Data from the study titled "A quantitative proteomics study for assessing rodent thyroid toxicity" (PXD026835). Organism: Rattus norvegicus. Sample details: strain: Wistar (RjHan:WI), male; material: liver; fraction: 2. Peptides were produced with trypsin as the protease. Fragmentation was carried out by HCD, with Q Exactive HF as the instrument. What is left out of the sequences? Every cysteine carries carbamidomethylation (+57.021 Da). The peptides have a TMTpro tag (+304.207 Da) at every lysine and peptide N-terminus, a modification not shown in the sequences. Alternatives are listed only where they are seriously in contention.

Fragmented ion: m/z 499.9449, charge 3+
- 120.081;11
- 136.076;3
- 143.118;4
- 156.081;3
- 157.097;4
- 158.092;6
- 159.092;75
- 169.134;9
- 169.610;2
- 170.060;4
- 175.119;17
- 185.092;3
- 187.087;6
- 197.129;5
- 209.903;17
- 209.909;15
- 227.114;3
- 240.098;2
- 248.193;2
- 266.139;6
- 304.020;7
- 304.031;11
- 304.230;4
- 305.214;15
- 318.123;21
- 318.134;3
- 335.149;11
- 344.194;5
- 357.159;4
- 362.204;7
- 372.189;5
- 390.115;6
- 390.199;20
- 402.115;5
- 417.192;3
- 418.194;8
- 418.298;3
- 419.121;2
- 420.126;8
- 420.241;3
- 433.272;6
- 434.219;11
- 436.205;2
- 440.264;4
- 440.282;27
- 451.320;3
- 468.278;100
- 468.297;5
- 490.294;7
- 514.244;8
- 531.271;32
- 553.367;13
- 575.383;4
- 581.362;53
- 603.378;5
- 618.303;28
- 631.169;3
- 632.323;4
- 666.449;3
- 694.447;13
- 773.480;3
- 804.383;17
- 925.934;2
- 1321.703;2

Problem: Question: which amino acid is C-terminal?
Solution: R, arginine.

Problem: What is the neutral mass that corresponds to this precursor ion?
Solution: With 1.00728 as the proton mass, (m/z − 1.00728) × 3 = 1496.813 Da.

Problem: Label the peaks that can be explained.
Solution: y1 +R 175.119, y2 +C 335.149, y3 +V 434.219, y4 +P 531.271, y4^2 266.139, y5 +S 618.303, y6 +W 804.383, b1 +Y 468.278, b2 +I 581.362, b3 +I 694.447, y1-17 158.092, y2-17 318.123, y3-17 417.192, y4-17 514.244, a1 440.282, a2 553.367, a3 666.449, internal SP-28 157.097, internal PV-28 169.134, internal SP 185.092, internal PV 197.129, internal PVC 357.159, immonium Y 136.076, immonium W 159.092, cleaved tag 305.214

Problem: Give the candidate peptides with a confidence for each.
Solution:
1. YIIWSPVCR (prob. 99%)

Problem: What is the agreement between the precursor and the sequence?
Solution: The calculated m/z equals 499.9451; accordingly, the error equals -0.4 ppm.

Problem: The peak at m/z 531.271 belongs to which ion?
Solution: mz=531.271; ion=y4; description=the last 4 residues (PVCR), charge 1+

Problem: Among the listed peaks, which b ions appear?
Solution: b1, b2 and b3.